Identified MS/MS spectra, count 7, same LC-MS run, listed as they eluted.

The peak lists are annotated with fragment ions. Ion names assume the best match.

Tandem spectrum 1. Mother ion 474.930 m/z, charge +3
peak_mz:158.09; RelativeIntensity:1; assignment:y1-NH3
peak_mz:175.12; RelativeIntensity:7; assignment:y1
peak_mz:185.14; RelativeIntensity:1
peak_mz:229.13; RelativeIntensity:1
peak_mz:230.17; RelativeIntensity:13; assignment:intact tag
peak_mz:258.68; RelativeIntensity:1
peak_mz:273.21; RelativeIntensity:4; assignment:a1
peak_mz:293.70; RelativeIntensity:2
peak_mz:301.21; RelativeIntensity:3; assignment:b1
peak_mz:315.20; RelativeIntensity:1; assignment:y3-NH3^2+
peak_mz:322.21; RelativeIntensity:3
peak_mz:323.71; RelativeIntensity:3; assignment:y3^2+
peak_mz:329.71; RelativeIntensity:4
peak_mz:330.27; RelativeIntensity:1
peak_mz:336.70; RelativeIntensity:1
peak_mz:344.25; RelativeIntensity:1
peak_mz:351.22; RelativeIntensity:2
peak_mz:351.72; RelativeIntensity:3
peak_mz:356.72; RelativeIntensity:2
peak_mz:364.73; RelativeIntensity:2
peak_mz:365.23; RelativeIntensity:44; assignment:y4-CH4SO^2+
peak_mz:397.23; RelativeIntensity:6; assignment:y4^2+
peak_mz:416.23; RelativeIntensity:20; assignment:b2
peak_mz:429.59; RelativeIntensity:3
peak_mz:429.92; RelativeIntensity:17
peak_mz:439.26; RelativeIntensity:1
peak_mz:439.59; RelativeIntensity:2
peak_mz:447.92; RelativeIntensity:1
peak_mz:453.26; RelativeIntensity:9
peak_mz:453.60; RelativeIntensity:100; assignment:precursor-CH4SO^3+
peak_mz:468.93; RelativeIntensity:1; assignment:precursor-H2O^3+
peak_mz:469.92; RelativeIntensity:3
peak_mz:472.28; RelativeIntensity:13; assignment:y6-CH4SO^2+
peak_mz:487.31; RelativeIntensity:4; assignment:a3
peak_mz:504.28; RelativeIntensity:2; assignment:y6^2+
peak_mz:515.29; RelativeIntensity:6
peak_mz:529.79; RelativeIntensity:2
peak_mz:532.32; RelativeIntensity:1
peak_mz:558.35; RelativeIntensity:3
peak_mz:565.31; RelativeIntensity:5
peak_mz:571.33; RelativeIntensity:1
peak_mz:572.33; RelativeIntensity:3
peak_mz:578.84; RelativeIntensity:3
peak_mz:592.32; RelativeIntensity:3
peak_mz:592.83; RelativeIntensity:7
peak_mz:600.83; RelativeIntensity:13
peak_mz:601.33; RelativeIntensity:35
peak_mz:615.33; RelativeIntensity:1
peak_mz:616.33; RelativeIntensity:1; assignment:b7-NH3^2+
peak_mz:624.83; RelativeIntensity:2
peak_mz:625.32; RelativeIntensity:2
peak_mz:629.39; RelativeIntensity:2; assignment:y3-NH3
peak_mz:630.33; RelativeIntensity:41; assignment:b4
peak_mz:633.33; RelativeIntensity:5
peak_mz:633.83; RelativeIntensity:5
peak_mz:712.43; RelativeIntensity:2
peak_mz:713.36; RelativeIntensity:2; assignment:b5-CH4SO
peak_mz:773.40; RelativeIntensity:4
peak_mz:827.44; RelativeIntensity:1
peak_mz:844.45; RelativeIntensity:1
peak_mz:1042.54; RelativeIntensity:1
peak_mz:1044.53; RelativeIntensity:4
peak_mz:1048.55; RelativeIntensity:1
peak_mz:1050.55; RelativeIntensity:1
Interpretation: [TMT6plex]-ADVDM[Oxidation]NK[TMT6plex]R 98%

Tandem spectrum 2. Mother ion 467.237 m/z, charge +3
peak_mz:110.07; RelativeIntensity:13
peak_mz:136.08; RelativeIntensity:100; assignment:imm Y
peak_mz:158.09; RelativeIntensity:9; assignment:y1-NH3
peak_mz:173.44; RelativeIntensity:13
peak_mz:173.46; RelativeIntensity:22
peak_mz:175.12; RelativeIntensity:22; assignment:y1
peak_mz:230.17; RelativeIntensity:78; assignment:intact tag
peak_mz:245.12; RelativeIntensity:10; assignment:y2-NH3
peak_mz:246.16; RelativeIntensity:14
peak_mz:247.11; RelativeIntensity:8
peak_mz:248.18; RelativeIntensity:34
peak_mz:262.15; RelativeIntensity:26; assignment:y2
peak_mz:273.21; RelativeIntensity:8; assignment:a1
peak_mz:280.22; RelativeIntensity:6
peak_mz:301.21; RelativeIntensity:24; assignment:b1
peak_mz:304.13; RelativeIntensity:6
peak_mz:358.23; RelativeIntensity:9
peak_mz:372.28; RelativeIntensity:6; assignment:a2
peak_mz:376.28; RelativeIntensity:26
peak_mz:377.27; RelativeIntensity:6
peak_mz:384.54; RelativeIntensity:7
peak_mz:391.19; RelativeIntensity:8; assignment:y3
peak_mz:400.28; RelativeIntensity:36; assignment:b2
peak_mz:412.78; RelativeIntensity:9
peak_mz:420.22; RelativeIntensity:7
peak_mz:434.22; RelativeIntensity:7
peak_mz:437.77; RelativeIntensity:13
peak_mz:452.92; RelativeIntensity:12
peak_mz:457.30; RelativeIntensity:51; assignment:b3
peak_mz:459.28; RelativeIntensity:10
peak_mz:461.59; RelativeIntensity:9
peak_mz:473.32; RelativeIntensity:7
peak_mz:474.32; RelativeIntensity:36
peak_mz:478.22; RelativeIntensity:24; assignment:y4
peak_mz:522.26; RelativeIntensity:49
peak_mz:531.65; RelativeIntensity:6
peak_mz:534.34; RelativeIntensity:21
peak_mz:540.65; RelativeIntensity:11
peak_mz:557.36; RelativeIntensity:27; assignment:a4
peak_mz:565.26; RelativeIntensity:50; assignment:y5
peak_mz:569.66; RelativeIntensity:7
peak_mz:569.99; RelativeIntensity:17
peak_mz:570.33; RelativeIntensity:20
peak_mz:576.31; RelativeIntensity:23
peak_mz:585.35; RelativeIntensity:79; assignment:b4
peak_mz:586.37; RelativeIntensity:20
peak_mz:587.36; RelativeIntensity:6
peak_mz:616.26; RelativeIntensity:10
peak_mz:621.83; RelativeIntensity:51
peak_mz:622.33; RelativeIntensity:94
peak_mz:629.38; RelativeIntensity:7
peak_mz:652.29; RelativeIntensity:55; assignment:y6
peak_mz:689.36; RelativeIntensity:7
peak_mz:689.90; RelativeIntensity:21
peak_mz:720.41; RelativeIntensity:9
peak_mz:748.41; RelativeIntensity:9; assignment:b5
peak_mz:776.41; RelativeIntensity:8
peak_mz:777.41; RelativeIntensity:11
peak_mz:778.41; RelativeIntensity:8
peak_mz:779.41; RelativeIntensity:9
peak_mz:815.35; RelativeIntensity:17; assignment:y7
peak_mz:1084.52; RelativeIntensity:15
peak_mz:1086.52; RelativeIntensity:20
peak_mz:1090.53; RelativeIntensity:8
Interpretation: [TMT6plex]-AVGQYSSSESR 99%

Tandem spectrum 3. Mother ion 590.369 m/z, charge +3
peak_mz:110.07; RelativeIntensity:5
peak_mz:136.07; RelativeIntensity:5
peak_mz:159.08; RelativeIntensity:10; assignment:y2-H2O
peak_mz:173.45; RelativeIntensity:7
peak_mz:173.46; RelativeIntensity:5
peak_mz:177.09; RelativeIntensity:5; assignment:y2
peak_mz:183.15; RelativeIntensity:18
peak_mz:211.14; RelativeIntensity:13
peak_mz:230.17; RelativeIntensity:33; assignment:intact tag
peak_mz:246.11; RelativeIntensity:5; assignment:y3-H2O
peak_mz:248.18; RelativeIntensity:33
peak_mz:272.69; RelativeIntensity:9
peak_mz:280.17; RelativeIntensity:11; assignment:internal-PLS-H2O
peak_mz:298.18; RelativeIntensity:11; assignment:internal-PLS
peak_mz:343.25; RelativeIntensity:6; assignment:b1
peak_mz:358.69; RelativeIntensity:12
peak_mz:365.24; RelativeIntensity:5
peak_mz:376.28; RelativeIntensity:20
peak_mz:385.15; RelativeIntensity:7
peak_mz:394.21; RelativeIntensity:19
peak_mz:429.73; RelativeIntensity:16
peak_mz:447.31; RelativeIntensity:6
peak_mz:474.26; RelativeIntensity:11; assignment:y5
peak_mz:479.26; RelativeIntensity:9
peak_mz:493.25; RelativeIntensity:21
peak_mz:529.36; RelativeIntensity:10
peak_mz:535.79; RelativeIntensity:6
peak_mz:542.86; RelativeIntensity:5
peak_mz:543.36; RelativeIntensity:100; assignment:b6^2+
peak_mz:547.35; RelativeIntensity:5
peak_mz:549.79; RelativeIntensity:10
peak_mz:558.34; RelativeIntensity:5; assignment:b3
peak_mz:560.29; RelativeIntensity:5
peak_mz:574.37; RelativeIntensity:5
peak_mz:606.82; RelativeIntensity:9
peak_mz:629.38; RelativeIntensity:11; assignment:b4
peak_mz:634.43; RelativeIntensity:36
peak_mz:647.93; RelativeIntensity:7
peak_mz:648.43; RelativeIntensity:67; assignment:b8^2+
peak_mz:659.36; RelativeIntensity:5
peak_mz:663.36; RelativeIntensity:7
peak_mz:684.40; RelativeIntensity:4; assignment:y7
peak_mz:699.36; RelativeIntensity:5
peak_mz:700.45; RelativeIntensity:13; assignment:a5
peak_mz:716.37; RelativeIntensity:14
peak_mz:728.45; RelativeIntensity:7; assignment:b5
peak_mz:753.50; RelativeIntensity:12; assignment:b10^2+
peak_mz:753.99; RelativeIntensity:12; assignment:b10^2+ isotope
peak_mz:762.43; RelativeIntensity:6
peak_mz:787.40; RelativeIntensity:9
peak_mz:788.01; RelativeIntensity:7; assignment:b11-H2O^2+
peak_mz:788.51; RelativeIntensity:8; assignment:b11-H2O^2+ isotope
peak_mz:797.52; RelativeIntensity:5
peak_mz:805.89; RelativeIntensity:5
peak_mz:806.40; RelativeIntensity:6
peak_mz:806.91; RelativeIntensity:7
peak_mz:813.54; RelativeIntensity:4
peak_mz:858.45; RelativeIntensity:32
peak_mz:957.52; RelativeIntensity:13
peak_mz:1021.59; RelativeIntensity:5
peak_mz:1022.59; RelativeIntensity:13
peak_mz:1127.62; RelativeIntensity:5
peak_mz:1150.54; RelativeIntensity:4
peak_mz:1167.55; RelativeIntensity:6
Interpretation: [TMT6plex]-IQSAVK[TMT6plex]PIPLSAS 99%

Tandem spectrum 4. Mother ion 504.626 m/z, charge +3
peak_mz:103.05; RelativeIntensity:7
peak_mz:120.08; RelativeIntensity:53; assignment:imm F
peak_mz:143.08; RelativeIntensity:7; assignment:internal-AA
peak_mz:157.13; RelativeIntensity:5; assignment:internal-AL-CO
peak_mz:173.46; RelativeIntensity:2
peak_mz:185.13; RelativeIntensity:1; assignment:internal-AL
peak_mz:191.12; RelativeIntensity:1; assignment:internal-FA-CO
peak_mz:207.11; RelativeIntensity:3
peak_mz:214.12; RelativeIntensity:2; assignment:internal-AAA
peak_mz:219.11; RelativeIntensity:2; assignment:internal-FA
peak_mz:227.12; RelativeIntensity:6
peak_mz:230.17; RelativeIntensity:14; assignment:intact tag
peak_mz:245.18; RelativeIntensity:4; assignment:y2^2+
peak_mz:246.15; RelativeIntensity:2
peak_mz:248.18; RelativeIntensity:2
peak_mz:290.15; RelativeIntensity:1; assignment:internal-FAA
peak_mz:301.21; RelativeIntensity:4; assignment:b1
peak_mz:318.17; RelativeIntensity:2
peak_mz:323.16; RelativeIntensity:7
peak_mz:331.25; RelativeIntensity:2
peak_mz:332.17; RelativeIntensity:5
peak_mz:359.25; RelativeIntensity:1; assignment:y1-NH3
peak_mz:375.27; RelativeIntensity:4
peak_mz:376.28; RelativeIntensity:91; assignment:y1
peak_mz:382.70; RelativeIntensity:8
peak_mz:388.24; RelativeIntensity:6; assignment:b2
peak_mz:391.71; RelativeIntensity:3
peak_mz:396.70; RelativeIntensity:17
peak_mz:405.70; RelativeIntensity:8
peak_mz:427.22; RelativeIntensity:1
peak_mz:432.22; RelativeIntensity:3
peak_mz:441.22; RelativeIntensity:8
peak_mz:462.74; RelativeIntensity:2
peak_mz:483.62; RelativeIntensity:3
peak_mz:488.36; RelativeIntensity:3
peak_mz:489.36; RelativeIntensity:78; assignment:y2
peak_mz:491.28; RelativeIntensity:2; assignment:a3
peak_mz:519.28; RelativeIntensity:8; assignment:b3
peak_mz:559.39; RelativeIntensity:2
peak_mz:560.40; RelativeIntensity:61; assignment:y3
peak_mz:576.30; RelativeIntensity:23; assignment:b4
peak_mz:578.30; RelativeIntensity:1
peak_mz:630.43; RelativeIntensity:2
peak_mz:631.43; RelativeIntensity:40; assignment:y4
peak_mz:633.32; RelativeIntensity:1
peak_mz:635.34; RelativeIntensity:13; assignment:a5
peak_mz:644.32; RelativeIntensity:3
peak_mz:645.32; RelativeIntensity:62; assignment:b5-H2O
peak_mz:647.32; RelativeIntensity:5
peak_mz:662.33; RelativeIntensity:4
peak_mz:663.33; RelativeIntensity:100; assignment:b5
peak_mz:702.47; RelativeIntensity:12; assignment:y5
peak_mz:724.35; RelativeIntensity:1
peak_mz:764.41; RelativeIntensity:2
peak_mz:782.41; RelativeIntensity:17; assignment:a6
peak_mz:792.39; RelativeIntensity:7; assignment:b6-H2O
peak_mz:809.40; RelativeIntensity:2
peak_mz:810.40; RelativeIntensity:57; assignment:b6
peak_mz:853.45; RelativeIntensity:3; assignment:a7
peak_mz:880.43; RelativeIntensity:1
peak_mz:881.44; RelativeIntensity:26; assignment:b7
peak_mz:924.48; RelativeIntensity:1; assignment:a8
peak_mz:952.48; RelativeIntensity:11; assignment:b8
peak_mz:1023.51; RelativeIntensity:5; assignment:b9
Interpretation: [TMT6plex]-ASMGSFAAALK[TMT6plex] 99%

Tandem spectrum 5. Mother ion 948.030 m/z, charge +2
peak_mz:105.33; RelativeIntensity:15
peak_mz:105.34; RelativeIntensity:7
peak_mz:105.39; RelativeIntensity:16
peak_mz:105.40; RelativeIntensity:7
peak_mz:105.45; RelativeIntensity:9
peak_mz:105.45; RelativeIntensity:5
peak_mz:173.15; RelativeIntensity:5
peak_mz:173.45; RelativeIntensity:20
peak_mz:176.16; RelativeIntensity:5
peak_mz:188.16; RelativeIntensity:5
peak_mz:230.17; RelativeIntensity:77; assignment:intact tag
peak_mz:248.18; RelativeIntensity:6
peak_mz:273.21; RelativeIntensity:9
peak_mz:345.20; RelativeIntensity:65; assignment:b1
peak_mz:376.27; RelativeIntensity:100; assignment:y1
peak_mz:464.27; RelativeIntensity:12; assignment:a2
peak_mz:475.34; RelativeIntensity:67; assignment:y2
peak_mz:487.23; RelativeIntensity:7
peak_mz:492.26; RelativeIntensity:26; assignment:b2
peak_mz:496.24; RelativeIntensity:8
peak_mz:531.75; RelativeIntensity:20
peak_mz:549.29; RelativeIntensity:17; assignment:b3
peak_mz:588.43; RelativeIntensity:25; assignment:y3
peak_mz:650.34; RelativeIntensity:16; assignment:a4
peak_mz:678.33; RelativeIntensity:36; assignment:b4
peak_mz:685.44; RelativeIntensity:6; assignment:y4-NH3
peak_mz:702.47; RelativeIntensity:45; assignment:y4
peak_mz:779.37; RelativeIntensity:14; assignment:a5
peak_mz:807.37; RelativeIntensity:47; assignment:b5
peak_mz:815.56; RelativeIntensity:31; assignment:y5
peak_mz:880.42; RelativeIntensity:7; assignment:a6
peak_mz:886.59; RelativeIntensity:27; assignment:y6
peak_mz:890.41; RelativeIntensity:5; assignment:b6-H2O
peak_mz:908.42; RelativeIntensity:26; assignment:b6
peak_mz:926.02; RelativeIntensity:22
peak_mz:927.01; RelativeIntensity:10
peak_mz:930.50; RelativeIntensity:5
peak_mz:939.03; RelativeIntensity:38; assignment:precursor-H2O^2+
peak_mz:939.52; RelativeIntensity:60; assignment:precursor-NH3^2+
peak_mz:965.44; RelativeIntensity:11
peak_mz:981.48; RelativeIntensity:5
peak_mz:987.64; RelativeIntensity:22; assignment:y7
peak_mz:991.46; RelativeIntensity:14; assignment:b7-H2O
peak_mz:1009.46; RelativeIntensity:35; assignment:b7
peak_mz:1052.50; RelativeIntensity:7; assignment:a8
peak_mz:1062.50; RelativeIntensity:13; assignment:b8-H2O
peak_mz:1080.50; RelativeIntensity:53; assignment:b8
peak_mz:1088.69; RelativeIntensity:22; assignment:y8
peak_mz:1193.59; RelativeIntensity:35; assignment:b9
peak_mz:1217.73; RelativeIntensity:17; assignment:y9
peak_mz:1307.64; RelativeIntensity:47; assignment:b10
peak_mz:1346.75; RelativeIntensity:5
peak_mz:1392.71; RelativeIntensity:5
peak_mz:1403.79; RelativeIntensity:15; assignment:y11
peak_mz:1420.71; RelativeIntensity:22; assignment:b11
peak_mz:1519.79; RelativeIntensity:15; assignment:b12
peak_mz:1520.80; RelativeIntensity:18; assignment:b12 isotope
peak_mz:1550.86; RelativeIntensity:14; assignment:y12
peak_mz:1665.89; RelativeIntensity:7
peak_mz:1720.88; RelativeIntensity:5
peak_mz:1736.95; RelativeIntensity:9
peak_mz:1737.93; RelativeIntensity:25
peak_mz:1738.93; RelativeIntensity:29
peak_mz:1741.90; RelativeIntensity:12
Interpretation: [TMT6plex]-DFGEETTALNIVK[TMT6plex] 99%

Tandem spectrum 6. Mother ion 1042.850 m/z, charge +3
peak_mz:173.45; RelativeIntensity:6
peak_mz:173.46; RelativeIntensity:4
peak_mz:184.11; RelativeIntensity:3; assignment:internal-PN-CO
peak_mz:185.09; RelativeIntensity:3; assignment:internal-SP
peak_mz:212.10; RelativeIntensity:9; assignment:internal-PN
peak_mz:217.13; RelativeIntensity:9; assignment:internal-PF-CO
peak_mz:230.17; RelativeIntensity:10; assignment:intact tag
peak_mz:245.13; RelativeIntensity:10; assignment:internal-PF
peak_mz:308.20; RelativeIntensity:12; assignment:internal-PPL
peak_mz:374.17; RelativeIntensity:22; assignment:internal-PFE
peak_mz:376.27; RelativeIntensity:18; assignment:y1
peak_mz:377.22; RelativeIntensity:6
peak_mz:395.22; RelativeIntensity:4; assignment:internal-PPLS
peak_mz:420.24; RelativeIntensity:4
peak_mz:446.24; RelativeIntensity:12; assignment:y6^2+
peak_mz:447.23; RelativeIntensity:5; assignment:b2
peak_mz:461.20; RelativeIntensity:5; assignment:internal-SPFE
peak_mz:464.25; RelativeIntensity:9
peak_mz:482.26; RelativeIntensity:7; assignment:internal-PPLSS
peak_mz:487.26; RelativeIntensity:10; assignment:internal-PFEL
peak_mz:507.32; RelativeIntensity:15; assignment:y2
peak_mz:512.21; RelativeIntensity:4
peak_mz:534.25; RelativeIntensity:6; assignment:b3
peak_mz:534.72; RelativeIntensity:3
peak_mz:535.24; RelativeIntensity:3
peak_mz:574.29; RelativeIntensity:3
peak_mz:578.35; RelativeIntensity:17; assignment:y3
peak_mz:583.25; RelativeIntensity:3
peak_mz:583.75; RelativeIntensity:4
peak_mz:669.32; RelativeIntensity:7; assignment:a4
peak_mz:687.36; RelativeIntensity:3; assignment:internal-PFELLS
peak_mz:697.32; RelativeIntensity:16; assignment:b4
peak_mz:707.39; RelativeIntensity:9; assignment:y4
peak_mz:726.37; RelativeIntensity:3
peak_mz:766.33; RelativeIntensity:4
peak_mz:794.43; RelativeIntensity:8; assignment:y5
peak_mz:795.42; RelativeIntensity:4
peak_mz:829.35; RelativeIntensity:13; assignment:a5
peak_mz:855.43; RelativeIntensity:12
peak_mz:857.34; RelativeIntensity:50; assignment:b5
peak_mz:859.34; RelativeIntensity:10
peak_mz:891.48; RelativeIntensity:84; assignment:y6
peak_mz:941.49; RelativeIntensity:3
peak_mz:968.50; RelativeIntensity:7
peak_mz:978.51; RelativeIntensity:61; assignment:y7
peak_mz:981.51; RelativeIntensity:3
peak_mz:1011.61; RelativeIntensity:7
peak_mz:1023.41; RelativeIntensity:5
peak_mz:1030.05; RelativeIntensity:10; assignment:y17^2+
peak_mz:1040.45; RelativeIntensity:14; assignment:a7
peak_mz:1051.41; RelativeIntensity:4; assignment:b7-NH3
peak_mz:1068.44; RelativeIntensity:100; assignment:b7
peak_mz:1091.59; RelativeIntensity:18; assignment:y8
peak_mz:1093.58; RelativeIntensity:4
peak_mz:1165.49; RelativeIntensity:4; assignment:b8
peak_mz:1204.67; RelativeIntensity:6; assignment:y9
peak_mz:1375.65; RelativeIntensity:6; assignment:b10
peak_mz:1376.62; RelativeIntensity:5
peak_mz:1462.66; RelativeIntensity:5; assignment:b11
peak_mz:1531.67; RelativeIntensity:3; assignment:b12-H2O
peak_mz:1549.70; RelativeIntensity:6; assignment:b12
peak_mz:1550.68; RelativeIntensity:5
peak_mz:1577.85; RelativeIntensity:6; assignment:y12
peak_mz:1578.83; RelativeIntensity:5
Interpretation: [TMT6plex]-GC[Carbamidomethyl]SYC[Carbamidomethyl]PNPPLSSPFELLSPSEAMK[TMT6plex] 99%

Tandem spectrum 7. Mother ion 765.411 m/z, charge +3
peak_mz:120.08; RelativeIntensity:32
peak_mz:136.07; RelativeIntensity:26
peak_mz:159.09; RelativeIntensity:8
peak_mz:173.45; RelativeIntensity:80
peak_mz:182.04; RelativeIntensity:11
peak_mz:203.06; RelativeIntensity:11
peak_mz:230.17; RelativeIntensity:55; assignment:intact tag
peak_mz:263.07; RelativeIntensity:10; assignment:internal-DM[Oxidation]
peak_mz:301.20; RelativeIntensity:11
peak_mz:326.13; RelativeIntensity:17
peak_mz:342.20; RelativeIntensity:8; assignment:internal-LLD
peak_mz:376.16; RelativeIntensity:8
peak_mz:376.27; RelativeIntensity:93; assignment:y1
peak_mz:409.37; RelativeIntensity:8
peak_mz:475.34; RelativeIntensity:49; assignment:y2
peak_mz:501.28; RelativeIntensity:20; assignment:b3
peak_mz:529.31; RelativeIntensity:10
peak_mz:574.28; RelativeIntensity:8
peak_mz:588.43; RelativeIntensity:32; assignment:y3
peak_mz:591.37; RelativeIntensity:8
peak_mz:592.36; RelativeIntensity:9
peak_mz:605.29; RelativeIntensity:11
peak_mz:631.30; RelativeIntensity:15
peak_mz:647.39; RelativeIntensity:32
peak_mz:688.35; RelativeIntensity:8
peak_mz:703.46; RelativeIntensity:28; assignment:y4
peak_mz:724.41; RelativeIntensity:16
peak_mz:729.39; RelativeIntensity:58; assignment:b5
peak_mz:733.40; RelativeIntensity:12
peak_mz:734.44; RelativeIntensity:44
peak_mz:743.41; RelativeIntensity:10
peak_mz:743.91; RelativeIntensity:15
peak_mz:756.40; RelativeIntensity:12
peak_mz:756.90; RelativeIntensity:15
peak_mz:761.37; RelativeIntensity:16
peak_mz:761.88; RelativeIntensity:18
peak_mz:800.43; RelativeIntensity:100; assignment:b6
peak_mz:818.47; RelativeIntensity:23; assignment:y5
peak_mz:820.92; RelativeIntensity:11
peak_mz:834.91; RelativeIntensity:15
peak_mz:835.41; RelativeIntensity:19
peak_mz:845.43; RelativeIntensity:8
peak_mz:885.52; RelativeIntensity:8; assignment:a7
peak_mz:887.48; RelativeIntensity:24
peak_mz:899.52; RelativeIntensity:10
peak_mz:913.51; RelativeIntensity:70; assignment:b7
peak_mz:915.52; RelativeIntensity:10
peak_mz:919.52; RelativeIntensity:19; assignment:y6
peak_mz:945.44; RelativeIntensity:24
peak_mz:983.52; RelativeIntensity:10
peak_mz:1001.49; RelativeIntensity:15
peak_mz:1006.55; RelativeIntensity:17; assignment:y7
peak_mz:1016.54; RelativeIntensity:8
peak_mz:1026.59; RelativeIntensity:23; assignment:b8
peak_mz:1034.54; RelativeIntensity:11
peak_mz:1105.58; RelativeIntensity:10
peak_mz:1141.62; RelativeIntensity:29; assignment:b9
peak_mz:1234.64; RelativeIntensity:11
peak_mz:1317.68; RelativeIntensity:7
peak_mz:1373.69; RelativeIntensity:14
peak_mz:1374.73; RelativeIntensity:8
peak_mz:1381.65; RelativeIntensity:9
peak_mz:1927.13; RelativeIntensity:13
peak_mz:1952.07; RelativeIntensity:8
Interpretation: [TMT6plex]-GVDLDALLDM[Oxidation]STDDLVK[TMT6plex] 99%

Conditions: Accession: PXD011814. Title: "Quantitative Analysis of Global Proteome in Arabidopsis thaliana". Material from Arabidopsis thaliana was analysed. Recorded for this sample: material: seedling. Peptides were generated by digestion with trypsin. Acquisition details: instrument Q Exactive, fragmentation HCD.